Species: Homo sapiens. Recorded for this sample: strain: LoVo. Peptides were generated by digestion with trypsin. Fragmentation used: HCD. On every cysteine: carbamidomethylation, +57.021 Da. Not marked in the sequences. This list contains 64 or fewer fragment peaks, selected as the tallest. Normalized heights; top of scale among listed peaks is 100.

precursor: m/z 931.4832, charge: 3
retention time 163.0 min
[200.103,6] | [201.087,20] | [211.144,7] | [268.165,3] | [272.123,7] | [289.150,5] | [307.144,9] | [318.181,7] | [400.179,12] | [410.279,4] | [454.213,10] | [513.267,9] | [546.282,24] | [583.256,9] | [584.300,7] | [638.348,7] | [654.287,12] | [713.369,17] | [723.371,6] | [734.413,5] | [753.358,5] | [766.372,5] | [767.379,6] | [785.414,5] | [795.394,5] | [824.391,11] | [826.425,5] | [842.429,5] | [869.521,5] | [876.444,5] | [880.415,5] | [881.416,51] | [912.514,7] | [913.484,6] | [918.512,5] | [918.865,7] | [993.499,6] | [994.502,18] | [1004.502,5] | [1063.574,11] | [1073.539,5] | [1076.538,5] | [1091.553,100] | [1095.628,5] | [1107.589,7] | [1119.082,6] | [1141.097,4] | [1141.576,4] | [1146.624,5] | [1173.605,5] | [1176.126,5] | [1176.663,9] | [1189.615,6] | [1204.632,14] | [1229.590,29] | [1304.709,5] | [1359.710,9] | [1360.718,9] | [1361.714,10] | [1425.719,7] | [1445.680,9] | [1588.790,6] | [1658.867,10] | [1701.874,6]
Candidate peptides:
1. AEAQIAAKNLDK(carb)EYLPIGGLAEFCK (prob. 60%)
2. AEAQIAAK(carb)NLDKEYLPIGGLAEFCK (prob. 40%)
The doubt is over which residue is modified.
Source protein: Aspartate aminotransferase, mitochondrial (GOT2, P00505)
Species: Homo sapiens
Matched peaks, assuming the first: 307.14 = y2, 454.21 = y3, 583.26 = y4, 654.29 = y5, 767.38 = y6, 824.39 = y7, 881.42 = y8, 994.50 = y9, 1091.55 = y10, 546.28 = y10 2+, 1204.63 = y11, 201.09 = b2, 272.12 = b3, 400.18 = b4, 513.27 = b5, 584.30 = b6, 1425.72 = b13, 713.37 = b13 2+, 1588.79 = b14, 1701.87 = b15, 1073.54 = y10-H2O, 1107.59 = b11-H2O, 842.43 = b15-H2O 2+, 200.10 = internal AQ, 211.14 = internal LP, 268.17 = internal PIG